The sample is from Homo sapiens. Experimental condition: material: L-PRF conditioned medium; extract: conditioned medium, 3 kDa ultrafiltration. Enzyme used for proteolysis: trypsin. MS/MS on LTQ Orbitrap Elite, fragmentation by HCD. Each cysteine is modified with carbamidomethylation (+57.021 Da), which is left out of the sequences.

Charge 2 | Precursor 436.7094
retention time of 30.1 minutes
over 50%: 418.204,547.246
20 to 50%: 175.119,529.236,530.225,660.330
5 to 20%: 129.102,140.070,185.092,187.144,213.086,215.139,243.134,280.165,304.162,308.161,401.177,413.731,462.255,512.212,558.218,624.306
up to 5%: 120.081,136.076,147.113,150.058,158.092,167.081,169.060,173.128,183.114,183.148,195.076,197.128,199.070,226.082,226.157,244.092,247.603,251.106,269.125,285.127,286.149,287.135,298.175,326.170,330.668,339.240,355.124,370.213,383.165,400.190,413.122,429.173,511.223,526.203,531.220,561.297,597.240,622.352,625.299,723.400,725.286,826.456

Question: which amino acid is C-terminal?
R (arginine).

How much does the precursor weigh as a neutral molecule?
Using (m/z − 1.00728) × 2, the mass is 871.404 Da.

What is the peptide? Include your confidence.
[Gln->pyro-Glu]-QTLENER
Estimated probability: 95%
Other contenders: none close

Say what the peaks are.
- 158.092: y(1)-NH3+
- 175.119: y(1)+
- 185.092: a(2)+
- 187.144: int. TL-CO
- 195.076: b(2)-H2O+
- 197.128: int. TL-H2O
- 213.086: b(2)+
- 215.139: int. TL
- 226.082: int. EN-H2O
- 243.134: int. LE
- 244.092: int. EN
- 286.149: y(2)-H2O+
- 287.135: y(2)-NH3+
- 298.175: a(3)+
- 304.162: y(2)+
- 308.161: b(3)-H2O+
- 326.170: b(3)+
- 330.668: y(5)++
- 400.190: y(3)-H2O+
- 401.177: y(3)-NH3+
- 418.204: y(3)+
- 529.236: y(4)-H2O+
- 530.225: y(4)-NH3+
- 547.246: y(4)+
- 660.330: y(5)+

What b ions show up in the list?
b2 and b3.

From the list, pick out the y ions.
y1, y2, y3, y4 and y5.

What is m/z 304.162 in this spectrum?
m/z 304.162 is identified as y(2)+, representing the last 2 residues (ER), charge 1+.

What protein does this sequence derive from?
Myosin-9 (MYH9, P35579), residues 1220 to 1226.